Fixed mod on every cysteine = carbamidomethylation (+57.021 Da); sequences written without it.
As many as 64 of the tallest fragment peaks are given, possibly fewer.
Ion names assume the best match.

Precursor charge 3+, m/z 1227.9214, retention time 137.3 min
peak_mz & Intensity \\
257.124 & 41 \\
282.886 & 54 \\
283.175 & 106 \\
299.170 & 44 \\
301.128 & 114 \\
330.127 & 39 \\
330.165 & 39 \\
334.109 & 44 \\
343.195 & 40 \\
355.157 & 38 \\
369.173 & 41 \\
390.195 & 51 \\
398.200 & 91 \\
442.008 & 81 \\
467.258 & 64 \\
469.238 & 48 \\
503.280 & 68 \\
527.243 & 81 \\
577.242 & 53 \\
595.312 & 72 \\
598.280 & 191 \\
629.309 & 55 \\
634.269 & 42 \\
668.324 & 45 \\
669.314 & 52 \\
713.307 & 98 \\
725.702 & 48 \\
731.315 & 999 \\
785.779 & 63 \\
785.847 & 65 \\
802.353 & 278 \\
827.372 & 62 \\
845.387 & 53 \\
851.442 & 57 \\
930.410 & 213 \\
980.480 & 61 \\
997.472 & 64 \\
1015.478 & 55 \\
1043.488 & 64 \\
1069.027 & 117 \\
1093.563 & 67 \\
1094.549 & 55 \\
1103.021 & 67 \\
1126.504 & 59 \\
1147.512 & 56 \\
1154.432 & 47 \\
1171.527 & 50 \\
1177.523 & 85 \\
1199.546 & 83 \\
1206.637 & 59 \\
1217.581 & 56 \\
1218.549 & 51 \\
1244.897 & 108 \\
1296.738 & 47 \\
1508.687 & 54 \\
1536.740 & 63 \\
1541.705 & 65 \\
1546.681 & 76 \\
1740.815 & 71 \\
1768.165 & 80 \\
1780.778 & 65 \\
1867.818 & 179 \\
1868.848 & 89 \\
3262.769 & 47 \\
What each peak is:
577.242: y5
634.269: y6 +G
731.315: y7 +P
802.353: y8 +A
930.410: y10 +GA
1043.488: y11 +L
1541.705: y15
1740.815: y17 +AQ
629.309: b6
845.387: b8 +SE
1015.478: b10 +GL
1217.581: b12 +MA
1546.681: b15 +EEA
713.307: y7-18
369.173: b4-18
827.372: b8-18
997.472: b10-18
1199.546: b12-18
257.124: internal QQ
283.175: internal PGK
299.170: internal AVQ
330.127: internal AEE
330.165: internal SEL
398.200: internal PGKD
467.258: internal PAVQA
527.243: internal PGKDE
595.312: internal PAVQAQ
598.280: internal PGKDEA
Candidate peptides:
- VASELESEGLMAEEAPAVQAQQQELLGAAPGKDEAD [0.90]
Modified residues: none | Precursor mass error: +1.6 ppm | Share of listed intensity explained: 57% | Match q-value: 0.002 | Peptide ends: one end was not made by the enzyme | Order taken from the database: V1-E6, S7-E8, G9-L10, M11-A12, E13-A15, P16-Q19, A20-Q21, Q22-L25, G27-A28, K32-D36

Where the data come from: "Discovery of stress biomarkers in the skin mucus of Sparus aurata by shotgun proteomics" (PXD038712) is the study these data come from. Organism(s): Sparus aurata. The sample: material: skin mucus; treatment: hypoxia. Protease: trypsin. Instrument used: Q Exactive.